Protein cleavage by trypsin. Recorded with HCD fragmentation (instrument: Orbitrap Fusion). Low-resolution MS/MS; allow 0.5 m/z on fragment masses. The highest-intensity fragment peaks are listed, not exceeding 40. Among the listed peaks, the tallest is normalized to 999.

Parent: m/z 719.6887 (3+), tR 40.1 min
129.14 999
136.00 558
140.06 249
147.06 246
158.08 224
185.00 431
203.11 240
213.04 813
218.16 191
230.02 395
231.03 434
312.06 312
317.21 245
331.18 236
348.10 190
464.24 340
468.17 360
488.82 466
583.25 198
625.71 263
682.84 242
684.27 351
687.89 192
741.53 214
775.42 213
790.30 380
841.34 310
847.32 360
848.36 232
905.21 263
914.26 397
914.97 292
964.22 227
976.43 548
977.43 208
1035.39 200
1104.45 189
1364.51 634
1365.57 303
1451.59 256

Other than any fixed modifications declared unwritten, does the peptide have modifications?
The answer is no.

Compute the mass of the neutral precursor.
That works out to 2156.044 Da: (m/z − 1.00728) × 3.

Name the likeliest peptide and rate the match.
- ETVFTKSPYQEYTDHLAK 99%

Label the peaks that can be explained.
147.06 is y1 +K, 218.16 is y2 +A, 331.18 is y3 +L, 468.17 is y4 +H, 583.25 is y5 +D, 684.27 is y6 +T, 847.32 is y7 +Y, 976.43 is y8 +E, 488.82 is y8++, 1104.45 is y9 +Q, 1364.51 is y11 +PY, 682.84 is y11++, 1451.59 is y12 +S, 790.30 is y13++ +K, 841.34 is y14++ +T, 964.22 is y16++ +VF, 231.03 is b2 +ET, 213.04 is b2-H2O, 312.06 is b3-H2O, 1035.39 is b9-H2O, 203.11 is a2, 625.71 is y10-NH3++ or y10-H2O++, 914.26 is y15++ or b15++, 136.00 is immonium Y, 848.36 is y7 isotope, 977.43 is y8 isotope, 1365.57 is y11 isotope